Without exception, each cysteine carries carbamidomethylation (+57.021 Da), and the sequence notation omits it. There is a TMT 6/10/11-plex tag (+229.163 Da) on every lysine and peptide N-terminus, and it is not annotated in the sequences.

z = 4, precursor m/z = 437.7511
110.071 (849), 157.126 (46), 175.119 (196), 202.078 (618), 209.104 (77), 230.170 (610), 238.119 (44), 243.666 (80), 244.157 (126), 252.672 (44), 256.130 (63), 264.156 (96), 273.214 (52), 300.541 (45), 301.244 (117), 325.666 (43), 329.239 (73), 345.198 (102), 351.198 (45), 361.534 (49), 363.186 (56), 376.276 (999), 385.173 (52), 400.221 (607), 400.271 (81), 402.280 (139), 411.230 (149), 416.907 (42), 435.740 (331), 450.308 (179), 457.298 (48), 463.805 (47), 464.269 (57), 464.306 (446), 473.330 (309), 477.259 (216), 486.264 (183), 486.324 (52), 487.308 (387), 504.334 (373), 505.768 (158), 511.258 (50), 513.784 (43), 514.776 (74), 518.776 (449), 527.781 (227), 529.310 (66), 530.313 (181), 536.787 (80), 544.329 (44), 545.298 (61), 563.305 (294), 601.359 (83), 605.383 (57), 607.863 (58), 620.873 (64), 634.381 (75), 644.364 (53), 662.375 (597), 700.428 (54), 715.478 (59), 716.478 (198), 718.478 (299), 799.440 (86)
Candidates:
1. MTTVHATTATQK	99%
Modifications: only the fixed ones | Calculated mass: 1746.9704 Da | Error: +2.8 ppm | Cleavages seen: 9 of 11 | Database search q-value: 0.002 | Precursor neutral mass: 1746.975 Da
Fragment assignments: {"immonium H": 110.071, "int. HA": 209.104, "cleaved tag": 230.170, "y2-NH3^2": 244.157, "y2^2": 252.672, "y1": 376.276, "b5^2": 400.221, "b6^2": 435.740, "b7-H2O^2": 477.259, "b7^2": 486.264, "y2-H2O": 486.324, "y2-NH3": 487.308, "y2": 504.334, "b8-H2O^2": 527.781, "b8^2": 536.787, "b3-H2O": 545.298, "b3": 563.305, "y3": 605.383, "a4": 634.381, "b4-H2O": 644.364, "b4": 662.375, "b5": 799.440}

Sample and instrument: The sample was prepared from Chryseobacterium sp. P567. Conditions of this sample: strain: WX1; material: cells; time: 24 h; medium: doxycycline degradation medium. Protease for the digest: trypsin. Mass spectrometer Orbitrap Exploris 480, fragmentation HCD.